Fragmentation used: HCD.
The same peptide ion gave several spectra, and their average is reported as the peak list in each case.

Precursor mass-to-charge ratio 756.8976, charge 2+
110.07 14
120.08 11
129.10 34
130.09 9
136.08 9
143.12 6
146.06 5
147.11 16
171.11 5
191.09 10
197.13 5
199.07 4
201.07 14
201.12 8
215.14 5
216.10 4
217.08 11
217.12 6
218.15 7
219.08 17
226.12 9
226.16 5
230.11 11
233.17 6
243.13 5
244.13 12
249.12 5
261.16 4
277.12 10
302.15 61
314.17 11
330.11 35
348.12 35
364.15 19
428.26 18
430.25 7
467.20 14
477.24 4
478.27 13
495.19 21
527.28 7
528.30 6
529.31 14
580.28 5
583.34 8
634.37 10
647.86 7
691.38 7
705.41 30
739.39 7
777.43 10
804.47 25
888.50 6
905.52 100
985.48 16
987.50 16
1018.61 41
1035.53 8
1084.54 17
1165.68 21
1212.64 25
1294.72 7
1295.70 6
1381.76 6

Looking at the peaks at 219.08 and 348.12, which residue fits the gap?
The two peaks differ by 129.04; this matches glutamate (E), residue mass 129.04.

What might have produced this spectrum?
MSEFITVARPYAK 99%

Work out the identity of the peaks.
* 147.11 = y1
* 218.15 = y2
* 478.27 = y4
* 634.37 = y5
* 705.41 = y6
* 804.47 = y7
* 905.52 = y8
* 1018.61 = y9
* 1165.68 = y10
* 583.34 = y10++
* 1294.72 = y11
* 647.86 = y11++
* 1381.76 = y12
* 691.38 = y12++
* 219.08 = b2
* 348.12 = b3
* 495.19 = b4
* 1035.53 = b9
* 129.10 = y1-H2O
* 130.09 = y1-NH3
* 201.12 = y2-NH3
* 888.50 = y8-NH3
* 201.07 = b2-H2O
* 330.11 = b3-H2O
* 191.09 = a2
* 467.20 = a4
* 143.12 = int(VA-CO)
* 171.11 = int(VA)
* 197.13 = int(IT-H2O)
* 199.07 = int(SE-H2O)
* 215.14 = int(IT)
* 217.08 = int(SE)
* 233.17 = int(FI-CO)
* 249.12 = int(EF-CO)
* 261.16 = int(FI)
* 277.12 = int(EF)
* 364.15 = int(SEF)
* 428.26 = int(TVAR)
* 477.24 = int(SEFI)
* 120.08 = immonium F
* 136.08 = immonium Y